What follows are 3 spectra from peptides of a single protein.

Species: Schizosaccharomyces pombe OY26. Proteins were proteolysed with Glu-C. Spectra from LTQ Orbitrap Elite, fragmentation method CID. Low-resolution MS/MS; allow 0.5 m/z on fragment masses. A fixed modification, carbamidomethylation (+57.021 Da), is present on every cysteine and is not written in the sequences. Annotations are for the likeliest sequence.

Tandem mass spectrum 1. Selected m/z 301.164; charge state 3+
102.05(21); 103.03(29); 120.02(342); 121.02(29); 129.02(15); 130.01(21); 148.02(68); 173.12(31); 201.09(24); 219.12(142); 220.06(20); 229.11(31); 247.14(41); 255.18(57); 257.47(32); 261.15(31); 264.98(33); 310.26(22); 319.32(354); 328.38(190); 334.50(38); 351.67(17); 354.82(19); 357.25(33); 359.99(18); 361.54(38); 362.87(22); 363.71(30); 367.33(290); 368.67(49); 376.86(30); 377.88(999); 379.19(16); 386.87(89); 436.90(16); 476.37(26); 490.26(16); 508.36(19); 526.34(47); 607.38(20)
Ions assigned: 148.02: y1+ +E, 261.15: y2+ +L, 526.34: y4+ +KH, 328.38: y5++ +E, 247.14: b2+ +FV, 130.01: y1-H2O+, 319.32: y5-H2O++, 229.11: b2-H2O+, 219.12: a2+ or y5+++, 377.88: y6++ or b6++, 120.02: imm. F
Proposed sequence: FVEKHLE (confident, 99%)

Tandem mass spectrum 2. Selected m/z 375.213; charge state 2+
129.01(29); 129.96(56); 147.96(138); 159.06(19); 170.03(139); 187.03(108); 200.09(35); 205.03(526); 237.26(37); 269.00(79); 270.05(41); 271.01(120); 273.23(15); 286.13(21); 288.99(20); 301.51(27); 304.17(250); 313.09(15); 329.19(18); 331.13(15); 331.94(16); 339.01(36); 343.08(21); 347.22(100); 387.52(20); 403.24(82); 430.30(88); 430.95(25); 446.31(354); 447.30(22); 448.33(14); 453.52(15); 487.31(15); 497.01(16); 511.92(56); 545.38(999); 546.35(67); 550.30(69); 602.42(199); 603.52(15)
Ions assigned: 147.96: y1+ +E, 205.03: y2+ +G, 304.17: y3+ +V, 403.24: y4+ +V, 550.30: y5+ +F, 200.09: b2+ +KA, 347.22: b3+ +F, 446.31: b4+ +V, 545.38: b5+ +V, 602.42: b6+ +G, 187.03: y2-H2O+, 286.13: y3-H2O+, 447.30: b4+ iso1, 546.35: b5+ iso1, 603.52: b6+ iso1
Proposed sequence: KAFVVGE (confident, 99%)

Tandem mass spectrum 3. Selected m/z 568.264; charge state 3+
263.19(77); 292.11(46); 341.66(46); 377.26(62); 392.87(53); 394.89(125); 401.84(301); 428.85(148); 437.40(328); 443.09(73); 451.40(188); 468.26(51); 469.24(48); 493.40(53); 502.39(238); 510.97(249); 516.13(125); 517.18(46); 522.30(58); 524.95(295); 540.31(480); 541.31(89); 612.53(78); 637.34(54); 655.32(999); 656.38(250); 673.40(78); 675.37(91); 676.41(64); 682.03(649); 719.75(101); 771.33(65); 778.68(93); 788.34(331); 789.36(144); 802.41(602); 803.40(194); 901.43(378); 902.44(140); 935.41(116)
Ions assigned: 377.26: y3+ +KTE, 540.31: y4+ +Y, 655.32: y5+ +D, 802.41: y6+ +F, 401.84: y6++, 673.40: b5+, 788.34: b6+ +D, 394.89: b6++, 901.43: b7+ +L, 451.40: b7++, 524.95: b8++ +F, 778.68: b12++, 522.30: y4-H2O+, 637.34: y5-H2O+, 392.87: y6-H2O++, 771.33: b6-NH3+, 541.31: y4+ iso1, 656.38: y5+ iso1, 789.36: b6+ iso1, 803.40: y6+ iso1, 902.44: b7+ iso1
Proposed sequence: IMHYQDLFDYKTE (confident, 99%)

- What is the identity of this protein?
  Obg-like ATPase 1 (SPAC27E2.03c, O13998).

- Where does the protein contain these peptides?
  FVEKHLE (158-164), KAFVVGE (342-348), IMHYQDLFDYKTE (349-361).

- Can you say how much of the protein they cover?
  27 of the 392 residues, or 7%.